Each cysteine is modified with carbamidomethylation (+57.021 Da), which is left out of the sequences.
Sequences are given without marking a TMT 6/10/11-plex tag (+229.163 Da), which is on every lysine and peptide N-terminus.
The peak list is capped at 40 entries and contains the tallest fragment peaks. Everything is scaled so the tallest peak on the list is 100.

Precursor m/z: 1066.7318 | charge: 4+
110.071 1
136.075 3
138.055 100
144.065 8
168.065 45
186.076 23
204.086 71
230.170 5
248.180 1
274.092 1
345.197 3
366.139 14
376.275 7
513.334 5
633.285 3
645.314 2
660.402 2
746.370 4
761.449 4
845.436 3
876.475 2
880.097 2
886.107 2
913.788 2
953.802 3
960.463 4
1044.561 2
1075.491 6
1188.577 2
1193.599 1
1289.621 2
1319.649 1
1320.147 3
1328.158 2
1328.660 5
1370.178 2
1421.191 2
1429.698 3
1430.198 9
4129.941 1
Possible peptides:
1. DQCIVDDITYNVNDTFHK carrying about 1607 Da of N-glycan of unsettled composition, taking the precursor as the M+2 isotope peak (0.90)
Labelled peaks:
110.071 1 immonium H
136.075 3 immonium Y
138.055 100 oxonium HexNAc fragment
144.065 8 oxonium HexNAc fragment
168.065 45 oxonium HexNAc-2H2O
186.076 23 oxonium HexNAc-H2O
204.086 71 oxonium HexNAc
230.170 5 tag ion
248.180 1 unassigned
274.092 1 unassigned
345.197 3 b1
366.139 14 oxonium HexHexNAc
376.275 7 y1
513.334 5 y2
633.285 3 b3
645.314 2 unassigned
660.402 2 y3
746.370 4 b4
761.449 4 y4
845.436 3 b5
876.475 2 y5
880.097 2 unassigned
886.107 2 unassigned
913.788 2 unassigned
953.802 3 unassigned
960.463 4 b6
1044.561 2 unassigned
1075.491 6 b7
1188.577 2 b8
1193.599 1 unassigned
1289.621 2 b9
1319.649 1 unassigned
1320.147 3 unassigned
1328.158 2 Y0++
1328.660 5 Y0++ isotope
1370.178 2 unassigned
1421.191 2 unassigned
1429.698 3 Y1++
1430.198 9 Y1++ isotope
4129.941 1 unassigned

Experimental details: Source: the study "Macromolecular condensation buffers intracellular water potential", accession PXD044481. Taxonomy: Mus musculus. The sample: material: primary lung fibroblasts; tmt channels: control, hypoosmotic, hyperosmotic, low temperature, high temperature (duplicates) mixed in one run. The digest was prepared with trypsin. Fragment spectra were generated by HCD and measured on Q Exactive.